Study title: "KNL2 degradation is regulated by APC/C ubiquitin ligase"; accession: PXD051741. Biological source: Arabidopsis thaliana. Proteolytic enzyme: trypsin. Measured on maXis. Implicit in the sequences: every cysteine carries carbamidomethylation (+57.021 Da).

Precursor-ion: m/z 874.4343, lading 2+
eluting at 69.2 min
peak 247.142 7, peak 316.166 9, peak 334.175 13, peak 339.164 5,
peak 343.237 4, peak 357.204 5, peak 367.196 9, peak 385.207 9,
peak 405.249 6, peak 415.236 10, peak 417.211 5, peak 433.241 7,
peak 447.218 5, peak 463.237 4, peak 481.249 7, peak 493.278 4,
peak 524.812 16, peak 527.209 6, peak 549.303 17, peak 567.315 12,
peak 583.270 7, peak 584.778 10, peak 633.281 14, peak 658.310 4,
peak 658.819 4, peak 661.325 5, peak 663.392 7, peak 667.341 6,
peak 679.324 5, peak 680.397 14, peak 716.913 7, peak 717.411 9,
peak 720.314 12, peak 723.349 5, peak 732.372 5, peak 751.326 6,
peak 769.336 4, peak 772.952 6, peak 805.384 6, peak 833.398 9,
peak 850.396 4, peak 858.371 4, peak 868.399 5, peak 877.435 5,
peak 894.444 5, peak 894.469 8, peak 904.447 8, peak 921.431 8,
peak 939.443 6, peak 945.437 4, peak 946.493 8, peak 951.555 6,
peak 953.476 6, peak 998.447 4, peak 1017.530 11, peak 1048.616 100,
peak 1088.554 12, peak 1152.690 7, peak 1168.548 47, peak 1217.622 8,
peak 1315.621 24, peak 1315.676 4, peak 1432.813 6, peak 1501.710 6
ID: FVSVFPETGFEDVFK [90%]
Mods: none | Calculated monoisotopic mass: 1746.8505 Da | Share of listed intensity explained: 23% | Bonds covered: 4 of 14 | Observed mass: 1746.854 Da
Peaks accounted for:
b2 247.142
b3-H2O 316.166
b3 334.175
a4 405.249
b4-H2O 415.236
b4 433.241
y10^2 584.778
y11^2 658.310
y10 1168.548
y11 1315.621
y13 1501.710